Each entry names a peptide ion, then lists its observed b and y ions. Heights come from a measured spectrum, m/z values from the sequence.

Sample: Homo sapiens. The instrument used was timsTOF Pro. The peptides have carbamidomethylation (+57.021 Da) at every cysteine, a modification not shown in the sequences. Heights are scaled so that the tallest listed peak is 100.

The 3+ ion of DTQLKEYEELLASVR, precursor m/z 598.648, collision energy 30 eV
[345.140,51] b(3)
[432.257,100] y(4)
[458.225,47] b(4)
[545.341,55] y(5)
[568.759,7] b(9)^2
[658.425,56] y(6)
[715.362,49] b(6)
[725.401,51] y(12)^2
[787.467,30] y(7)
[789.430,37] y(13)^2
[878.425,33] b(7)
[1007.468,20] b(8)
[1136.511,51] b(9)

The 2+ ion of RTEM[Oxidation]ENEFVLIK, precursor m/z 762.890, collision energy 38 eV
[260.197,100] y(2)
[373.281,87] y(3)
[534.234,63] b(4)
[906.362,16] b(7)
[1053.431,64] b(8)
[1152.499,48] b(9)
[1265.583,63] b(10)

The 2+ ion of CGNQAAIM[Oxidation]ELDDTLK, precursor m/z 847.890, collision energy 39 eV
[260.197,60] y(2)
[332.102,70] b(3)
[460.161,52] b(4)
[531.198,65] b(5)
[591.298,68] y(5)
[602.235,78] b(6)
[704.383,100] y(6)
[715.319,92] b(7)
[833.425,62] y(7)
[862.355,60] b(8)
[980.461,65] y(8)
[991.397,48] b(9)
[1093.545,60] y(9)
[1104.481,47] b(10)
[1164.582,61] y(10)

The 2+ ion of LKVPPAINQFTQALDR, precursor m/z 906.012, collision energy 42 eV
[341.255,73] b(3)
[438.307,77] b(4)
[703.373,43] y(6)
[850.442,60] y(7)
[978.500,34] y(8)
[1205.627,72] y(10)
[1373.717,42] y(12)
[1470.770,100] y(13)

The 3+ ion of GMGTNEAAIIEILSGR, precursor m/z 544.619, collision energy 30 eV
[319.172,53] y(3)
[432.257,100] y(4)
[545.341,43] y(5)
[661.261,39] b(7)
[674.383,75] y(6)
[732.298,35] b(8)
[787.467,32] y(7)
[845.382,34] b(9)
[900.551,32] y(8)
[971.588,40] y(9)
[1042.625,40] y(10)

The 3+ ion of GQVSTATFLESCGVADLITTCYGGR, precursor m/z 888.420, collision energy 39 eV
[452.225,66] y(4)
[612.256,100] y(5)
[645.320,54] b(7)
[663.330,47] y(12)^2
[713.304,42] y(6)
[792.389,47] b(8)
[814.351,60] y(7)
[815.372,49] y(15)^2
[927.435,63] y(8)
[1034.515,48] b(10)
[1121.547,41] b(11)
[1155.546,16] y(10)
[1226.583,51] y(11)

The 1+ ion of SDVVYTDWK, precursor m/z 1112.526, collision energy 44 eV
[302.135,63] b(3)
[333.192,74] y(2)
[549.267,94] y(4)
[564.266,64] b(5)
[665.314,33] b(6)
[712.330,39] y(5)
[780.341,61] b(7)
[910.467,100] y(7)
[966.420,61] b(8)

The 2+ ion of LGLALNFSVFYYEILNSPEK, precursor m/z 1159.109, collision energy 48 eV
[284.197,87] b(3)
[355.234,52] b(4)
[373.208,56] y(3)
[460.240,61] y(4)
[574.283,98] y(5)
[582.361,26] b(6)
[687.367,100] y(6)
[800.451,35] y(7)
[816.461,46] b(8)
[1092.557,41] y(9)
[1255.620,27] y(10)
[1402.689,39] y(11)
[1588.789,12] y(13)

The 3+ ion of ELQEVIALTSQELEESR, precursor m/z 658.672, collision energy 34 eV
[243.134,100] b(2)
[262.151,49] y(2)
[371.193,49] b(3)
[391.194,63] y(3)
[500.235,99] b(4)
[520.236,86] y(4)
[599.304,45] b(5)
[633.320,71] y(5)
[712.388,49] b(6)
[762.363,46] y(6)
[783.425,31] b(7)
[890.421,37] y(7)
[896.509,53] b(8)
[977.453,72] y(8)
[1078.501,37] y(9)
[1191.585,40] y(10)